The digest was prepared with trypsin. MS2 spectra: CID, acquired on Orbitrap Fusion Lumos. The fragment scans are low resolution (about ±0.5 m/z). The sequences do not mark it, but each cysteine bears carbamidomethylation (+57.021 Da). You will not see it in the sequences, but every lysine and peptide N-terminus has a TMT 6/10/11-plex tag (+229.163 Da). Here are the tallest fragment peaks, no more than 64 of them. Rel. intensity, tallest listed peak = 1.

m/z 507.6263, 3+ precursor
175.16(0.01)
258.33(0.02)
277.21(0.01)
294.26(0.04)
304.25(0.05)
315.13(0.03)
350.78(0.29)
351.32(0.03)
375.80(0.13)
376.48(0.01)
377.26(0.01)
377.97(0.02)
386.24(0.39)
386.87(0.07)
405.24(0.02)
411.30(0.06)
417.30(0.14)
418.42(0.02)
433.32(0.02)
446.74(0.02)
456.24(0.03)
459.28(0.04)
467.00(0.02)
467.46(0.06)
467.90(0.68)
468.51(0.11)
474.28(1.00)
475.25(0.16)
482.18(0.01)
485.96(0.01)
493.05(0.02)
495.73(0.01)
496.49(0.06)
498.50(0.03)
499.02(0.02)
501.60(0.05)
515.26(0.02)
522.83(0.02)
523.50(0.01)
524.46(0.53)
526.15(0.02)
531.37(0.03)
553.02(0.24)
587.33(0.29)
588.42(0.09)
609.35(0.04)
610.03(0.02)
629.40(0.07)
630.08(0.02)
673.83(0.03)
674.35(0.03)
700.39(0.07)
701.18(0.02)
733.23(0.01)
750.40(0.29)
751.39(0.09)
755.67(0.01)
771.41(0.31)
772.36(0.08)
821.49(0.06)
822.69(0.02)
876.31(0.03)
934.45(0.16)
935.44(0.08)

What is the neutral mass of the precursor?
The calculation (m/z − 1.00728) × 3 returns 1519.857 Da.

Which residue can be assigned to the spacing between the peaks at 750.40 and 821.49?
Gap 71.09: alanine (A), residue mass 71.04.

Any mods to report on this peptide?
The answer is no.

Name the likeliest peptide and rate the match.
* TLANAAYLGIER, very high, 99%

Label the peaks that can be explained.
y5 2+: 294.26
y2: 304.25
b5 2+: 350.78
y6 2+: 375.80
b6 2+: 386.24
y7 2+: 411.30
y3: 417.30
y3 13C: 418.42
y8 2+: 446.74
y4-H2O: 456.24
b7 2+: 467.90
y4: 474.28
y4 13C: 475.25
b8 2+: 524.46
b9 2+: 553.02
y5: 587.33
y5 13C: 588.42
b10 2+: 609.35
b4: 629.40
b11 2+: 673.83
b5: 700.39
y6: 750.40
y6 13C: 751.39
b6: 771.41
b6 13C: 772.36
y7: 821.49
y7 13C: 822.69
b7: 934.45
b7 13C: 935.44

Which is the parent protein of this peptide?
Phycobilisome linker polypeptide (cpcC, B1X535), residues 2 to 13; it is shared, with other genes numbering 1.

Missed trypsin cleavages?
Missed cleavages: none.